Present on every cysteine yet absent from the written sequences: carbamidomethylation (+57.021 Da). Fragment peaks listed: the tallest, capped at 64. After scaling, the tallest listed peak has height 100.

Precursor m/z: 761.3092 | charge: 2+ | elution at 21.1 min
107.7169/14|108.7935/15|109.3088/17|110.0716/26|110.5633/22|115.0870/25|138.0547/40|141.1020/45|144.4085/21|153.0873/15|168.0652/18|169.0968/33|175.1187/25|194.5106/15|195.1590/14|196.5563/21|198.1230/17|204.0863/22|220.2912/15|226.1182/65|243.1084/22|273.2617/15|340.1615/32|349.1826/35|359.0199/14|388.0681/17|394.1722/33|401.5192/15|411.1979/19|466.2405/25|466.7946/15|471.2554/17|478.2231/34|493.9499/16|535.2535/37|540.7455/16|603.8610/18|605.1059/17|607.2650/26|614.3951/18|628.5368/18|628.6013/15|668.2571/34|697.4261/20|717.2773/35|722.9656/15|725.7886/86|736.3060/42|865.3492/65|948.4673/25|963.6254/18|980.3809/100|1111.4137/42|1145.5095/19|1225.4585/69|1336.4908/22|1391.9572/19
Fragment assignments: 175.1187 = y1 +R, 349.1826 = y3 +SS, 478.2231 = y4 +E, 607.2650 = y5 +E, 736.3060 = y6 +E, 865.3492 = y7 +E, 980.3809 = y8 +D, 1111.4137 = y9 +M, 1225.4585 = y10 +N, 725.7886 = y12++ +PQ, 169.0968 = b2 +AP, 411.1979 = b4 +QN, 1336.4908 = y11-NH3, 668.2571 = y11-H2O++, 717.2773 = y12-NH3++, 394.1722 = b4-NH3, 141.1020 = a2, 198.1230 = internal PQ-CO, 226.1182 = internal PQ, 243.1084 = internal QN, 340.1615 = internal PQN
Suggested sequence: APQNMDEEEESSR - 99%
Modifications: none
Chemical formula: C58H92N18O28S
Mass error: -0.7 ppm
Intensity explained: 56%
Protein's organism: Sparus aurata
Neutral mass: 1520.604 Da

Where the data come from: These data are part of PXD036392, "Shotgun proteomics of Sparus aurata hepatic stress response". The sample is from Sparus aurata. Sample conditions: material: liver; trial: net handling; time: 45 days. Peptides were produced with trypsin as the protease. For these measurements the instrument was Q Exactive.